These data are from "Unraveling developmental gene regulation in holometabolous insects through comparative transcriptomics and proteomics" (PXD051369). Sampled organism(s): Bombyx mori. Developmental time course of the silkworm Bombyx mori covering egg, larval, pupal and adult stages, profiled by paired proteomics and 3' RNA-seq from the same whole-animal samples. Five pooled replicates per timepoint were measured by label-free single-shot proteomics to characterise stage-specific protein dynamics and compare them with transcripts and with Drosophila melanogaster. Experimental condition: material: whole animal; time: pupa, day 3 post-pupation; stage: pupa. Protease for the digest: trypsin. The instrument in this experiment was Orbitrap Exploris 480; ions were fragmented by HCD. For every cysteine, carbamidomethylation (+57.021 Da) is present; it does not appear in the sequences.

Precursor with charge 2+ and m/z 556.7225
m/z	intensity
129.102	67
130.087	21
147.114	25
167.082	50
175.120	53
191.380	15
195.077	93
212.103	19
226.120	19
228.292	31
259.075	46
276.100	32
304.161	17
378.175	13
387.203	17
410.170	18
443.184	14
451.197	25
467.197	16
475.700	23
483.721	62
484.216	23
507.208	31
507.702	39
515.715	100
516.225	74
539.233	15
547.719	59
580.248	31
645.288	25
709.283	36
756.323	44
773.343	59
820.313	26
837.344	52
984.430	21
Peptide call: QM[Oxidation]QEEM[Oxidation]ER (confidence 99%)
Elemental formula: C41H69N13O19S2
Precursor error: +2.7 ppm
Bond coverage: 6 of 7
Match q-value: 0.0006
Neutral mass: 1111.430 Da
Residues the ladder does not order: Q1-M2
What each peak is:
129.102	67	unassigned
130.087	21	unassigned
147.114	25	unassigned
167.082	50	unassigned
175.120	53	y1
191.380	15	unassigned
195.077	93	unassigned
212.103	19	b2-CH4SO
226.120	19	unassigned
228.292	31	unassigned
259.075	46	b2-NH3
276.100	32	b2
304.161	17	y2
378.175	13	unassigned
387.203	17	unassigned
410.170	18	y6-H2O 2+
443.184	14	unassigned
451.197	25	y3
467.197	16	unassigned
475.700	23	unassigned
483.721	62	unassigned
484.216	23	unassigned
507.208	31	unassigned
507.702	39	unassigned
515.715	100	unassigned
516.225	74	unassigned
539.233	15	unassigned
547.719	59	precursor-H2O 2+
580.248	31	y4
645.288	25	y5-CH4SO
709.283	36	y5
756.323	44	unassigned
773.343	59	y6-CH4SO
820.313	26	y6-NH3
837.344	52	y6
984.430	21	unassigned